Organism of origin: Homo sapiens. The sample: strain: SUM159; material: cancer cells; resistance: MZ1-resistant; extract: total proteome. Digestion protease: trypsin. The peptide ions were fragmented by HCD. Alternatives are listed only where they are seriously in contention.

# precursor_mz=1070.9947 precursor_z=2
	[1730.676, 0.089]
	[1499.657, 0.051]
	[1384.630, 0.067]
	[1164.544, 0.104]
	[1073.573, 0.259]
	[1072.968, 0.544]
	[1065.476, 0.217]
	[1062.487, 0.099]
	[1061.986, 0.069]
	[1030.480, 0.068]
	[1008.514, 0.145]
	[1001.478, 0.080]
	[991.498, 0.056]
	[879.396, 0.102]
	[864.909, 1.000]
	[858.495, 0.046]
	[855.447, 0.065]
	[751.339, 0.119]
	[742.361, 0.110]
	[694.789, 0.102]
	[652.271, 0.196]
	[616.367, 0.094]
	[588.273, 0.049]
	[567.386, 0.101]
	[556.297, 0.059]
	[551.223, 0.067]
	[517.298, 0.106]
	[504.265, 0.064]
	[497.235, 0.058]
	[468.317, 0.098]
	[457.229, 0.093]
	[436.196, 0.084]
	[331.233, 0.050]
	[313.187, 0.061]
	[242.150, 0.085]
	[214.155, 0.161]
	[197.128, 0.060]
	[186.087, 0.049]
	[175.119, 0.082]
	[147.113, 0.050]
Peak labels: y1 +R 175.119; y3 +M[Oxidation]N 436.196; y4 +D 551.223; y5 +T 652.271; y6 +V 751.339; y7 +Q 879.396; y8 +W 1065.476; y9 +V 1164.544; y11 +GY 1384.630; y12 +D 1499.657; b2 +QI 242.150; b3 +A 313.187; y5-CH4SO 588.273; y8-CH4SO 1001.478; b5-NH3 497.235; a2 214.155; precursor-H2O 2+ 1061.986; precursor-H2O 2+ M+1 1062.487
Matches:
1. QIANSQDGYVWQVTDM[Oxidation]NR (0.99)
Mods: oxidation on M16; Chemical formula: C90H137N27O32S; Precursor error: +4.9 ppm; Explained intensity: 35%; Cleavages seen: 12 of 17; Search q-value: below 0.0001; Measured neutral mass: 2139.975 Da